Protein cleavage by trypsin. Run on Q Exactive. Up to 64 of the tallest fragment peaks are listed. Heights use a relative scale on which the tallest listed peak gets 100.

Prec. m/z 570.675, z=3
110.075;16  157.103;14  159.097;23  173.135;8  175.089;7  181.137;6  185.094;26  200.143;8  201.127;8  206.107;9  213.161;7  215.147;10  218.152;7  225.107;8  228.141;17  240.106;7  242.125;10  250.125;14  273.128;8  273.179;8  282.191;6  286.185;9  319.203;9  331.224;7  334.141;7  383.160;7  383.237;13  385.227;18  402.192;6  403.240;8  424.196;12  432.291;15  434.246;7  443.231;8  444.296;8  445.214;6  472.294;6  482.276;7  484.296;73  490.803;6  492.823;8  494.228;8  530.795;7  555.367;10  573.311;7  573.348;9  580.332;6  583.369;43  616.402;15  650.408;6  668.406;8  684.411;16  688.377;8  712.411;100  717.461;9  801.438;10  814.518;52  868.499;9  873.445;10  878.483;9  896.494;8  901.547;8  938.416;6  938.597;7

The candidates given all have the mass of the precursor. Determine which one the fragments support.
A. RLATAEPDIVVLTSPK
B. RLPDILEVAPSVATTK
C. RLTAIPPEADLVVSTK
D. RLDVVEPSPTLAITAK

D
Compare the matched b and y ions: 1 for A, 1 for B, 4 for C and 12 for D.

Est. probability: 99%
Ions assigned: 712.411 [b6] | 484.296 [b4] | 814.518 [y8] | 583.369 [b5] | 185.094 [internal-PS] | 385.227 [b3] | 684.411 [a6] | 432.291 [y4] | 616.402 [y6] | 157.103 [internal-PS-CO] | 383.237 [internal-PTLA] | 215.147 [internal-TL] | 555.367 [a5] | 717.461 [y7] | 319.203 [y3] | 286.185 [internal-TLA] | 868.499 [a8] | 878.483 [b8-H2O] | 200.143 [y2-H2O] | 896.494 [b8] | 901.547 [y9] | 201.127 [y2-NH3] | 218.152 [y2] | 490.803 [y10-H2O++]